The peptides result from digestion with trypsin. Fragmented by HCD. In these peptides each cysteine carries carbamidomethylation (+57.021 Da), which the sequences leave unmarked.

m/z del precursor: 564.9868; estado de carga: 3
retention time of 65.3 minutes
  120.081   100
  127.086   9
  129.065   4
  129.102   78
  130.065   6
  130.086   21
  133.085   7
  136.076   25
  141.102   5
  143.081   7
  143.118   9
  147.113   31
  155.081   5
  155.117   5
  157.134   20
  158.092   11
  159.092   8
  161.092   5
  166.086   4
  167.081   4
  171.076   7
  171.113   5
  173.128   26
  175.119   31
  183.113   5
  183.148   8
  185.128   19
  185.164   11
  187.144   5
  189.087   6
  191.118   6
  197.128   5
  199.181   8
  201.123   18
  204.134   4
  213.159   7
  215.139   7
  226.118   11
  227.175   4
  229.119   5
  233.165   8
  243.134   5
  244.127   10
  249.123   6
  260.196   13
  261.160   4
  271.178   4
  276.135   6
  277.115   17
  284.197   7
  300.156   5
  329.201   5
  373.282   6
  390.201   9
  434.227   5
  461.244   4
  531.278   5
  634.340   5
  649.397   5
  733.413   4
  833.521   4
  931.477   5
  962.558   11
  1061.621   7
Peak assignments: 120.081: imm(F), 129.102: y1-H2O, 147.113: y1, 173.128: a2, 130.086: y1-NH3, 201.123: b2, 260.196: y2, 962.558: y8, 390.201: int LFE, 1061.621: y9, 373.282: y3, 931.477: b9, 187.144: y3^2, 183.113: b2-H2O, 649.397: y5, 300.156: int VEA, 833.521: y7, 461.244: int EALF
Ranked matches:
1. ISTSDKVEALFELIK 99%
Elemental formula: C77H129N17O25 | Theoretical neutral mass: 1691.9346 Da | Cleavages seen: 9 of 14